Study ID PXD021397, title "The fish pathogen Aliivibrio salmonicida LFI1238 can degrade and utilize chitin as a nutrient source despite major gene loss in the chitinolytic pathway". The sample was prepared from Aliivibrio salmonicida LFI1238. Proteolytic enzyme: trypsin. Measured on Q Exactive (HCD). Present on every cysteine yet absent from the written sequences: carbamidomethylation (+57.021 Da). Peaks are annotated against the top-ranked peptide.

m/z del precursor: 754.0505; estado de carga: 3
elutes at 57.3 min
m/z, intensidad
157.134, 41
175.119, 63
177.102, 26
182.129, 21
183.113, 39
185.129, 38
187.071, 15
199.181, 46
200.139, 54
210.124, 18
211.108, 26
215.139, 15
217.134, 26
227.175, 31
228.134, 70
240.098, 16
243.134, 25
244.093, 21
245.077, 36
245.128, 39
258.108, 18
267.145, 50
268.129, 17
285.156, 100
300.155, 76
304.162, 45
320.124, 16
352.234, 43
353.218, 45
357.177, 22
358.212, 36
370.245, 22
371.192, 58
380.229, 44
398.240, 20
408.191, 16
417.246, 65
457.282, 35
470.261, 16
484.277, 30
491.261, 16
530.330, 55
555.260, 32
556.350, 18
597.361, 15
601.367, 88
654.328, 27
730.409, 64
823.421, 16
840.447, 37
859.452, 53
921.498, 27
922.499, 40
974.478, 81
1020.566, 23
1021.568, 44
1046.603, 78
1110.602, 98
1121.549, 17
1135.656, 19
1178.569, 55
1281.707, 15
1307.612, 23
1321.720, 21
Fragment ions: 175.12 (y1); 304.16 (y2); 417.25 (y3); 530.33 (y4); 601.37 (y5); 730.41 (y6); 859.45 (y7); 974.48 (y8); 1121.55 (y9); 1178.57 (y10); 1307.61 (y11); 227.18 (b2); 484.28 (b4); 597.36 (b5); 840.45 (b7); 823.42 (b7-NH3); 199.18 (a2); 300.16 (int. LEG); 320.12 (int. GFD); 357.18 (int. LNE); 371.19 (int. IEQ); 470.26 (int. LNEL)
Proposed peptides:
  LIEQLNELEGFDEEALLER (99%)
Modified residues: none
Species: Aliivibrio salmonicida
Observed mass: 2259.130 Da